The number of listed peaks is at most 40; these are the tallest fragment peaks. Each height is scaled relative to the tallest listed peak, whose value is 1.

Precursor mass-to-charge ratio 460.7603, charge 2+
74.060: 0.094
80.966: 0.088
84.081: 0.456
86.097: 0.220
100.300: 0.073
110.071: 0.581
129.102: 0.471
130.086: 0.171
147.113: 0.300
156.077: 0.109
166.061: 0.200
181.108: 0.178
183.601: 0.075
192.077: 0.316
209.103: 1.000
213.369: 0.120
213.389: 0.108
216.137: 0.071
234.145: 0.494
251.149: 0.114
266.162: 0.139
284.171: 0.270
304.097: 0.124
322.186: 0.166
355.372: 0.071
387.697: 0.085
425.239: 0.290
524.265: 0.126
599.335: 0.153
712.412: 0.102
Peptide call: AHIMAIHK
Estimated probability: 0.99
PTMs: none | Chemical formula: C41H69N13O9S | Bond coverage: 6 of 7 | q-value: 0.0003 | Precursor neutral mass: 919.506 Da
Peak annotations: 84.081 [Imm-K-17] | 86.097 [Imm-L/I] | 110.071 [Imm-H] | 129.102 [y1-18] | 130.086 [y1-17] | 147.113 [y1] | 181.108 [a2] | 209.103 [b2] | 251.149 [internal HI] | 266.162 [y2-18] | 284.171 [y2] | 322.186 [b3] | 425.239 [y7^2] | 524.265 [b5] | 599.335 [y5] | 712.412 [y6]

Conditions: Organism: Maribacter sp. MAR_2009_72. Sample details: strain: MAR_2009_72 (DSM 29384); material: cells; medium: HaHa_100V with 0.3 g/L casamino acids; treatment: galactose; dose: 2 g/L; time: harvest at OD600 0.25. Enzyme: trypsin. Mass spectrometer: Q Exactive HF. Fragmentation method: HCD.